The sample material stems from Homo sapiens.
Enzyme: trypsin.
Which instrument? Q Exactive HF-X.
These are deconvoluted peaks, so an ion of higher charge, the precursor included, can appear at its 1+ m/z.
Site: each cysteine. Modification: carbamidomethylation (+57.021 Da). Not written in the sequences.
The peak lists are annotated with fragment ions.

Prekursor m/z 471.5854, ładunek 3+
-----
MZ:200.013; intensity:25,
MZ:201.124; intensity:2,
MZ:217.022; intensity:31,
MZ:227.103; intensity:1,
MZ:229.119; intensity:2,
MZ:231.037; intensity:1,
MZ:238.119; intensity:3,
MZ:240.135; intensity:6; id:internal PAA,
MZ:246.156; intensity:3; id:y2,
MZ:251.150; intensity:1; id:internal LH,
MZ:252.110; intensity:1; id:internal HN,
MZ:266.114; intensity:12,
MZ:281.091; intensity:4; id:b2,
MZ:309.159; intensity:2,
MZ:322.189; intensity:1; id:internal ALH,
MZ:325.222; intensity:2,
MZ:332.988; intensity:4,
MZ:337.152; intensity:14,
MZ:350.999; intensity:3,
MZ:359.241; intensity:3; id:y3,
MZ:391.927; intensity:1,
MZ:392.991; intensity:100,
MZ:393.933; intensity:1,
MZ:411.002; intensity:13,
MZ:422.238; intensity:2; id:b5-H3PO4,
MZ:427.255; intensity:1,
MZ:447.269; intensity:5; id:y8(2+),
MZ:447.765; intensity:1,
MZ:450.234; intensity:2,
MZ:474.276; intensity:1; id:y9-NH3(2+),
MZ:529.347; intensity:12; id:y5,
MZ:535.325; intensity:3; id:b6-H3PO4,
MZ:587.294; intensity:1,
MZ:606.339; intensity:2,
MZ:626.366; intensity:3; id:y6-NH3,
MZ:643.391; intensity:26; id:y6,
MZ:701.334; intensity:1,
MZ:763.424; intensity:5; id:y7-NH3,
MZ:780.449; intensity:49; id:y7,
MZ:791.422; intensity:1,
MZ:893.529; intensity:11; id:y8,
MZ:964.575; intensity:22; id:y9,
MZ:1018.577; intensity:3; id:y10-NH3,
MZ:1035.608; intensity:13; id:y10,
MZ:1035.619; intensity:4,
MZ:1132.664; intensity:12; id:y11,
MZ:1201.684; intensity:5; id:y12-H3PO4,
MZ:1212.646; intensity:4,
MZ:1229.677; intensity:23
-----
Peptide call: LS[Phospho]PAALHNGLLAR
Confidence in the match: very high, 99%
Close rivals: n/a
Modifications: phosphorylation on S2; Elemental formula: C59H102N19O19P; Theoretical neutral mass: 1411.7337 Da; Precursor mass error: +0.5 ppm; Bonds covered: 9 of 12; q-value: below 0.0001; Protein: Fibrosin-1-like protein (FBRSL1, Q9HCM7); Taxon: Homo sapiens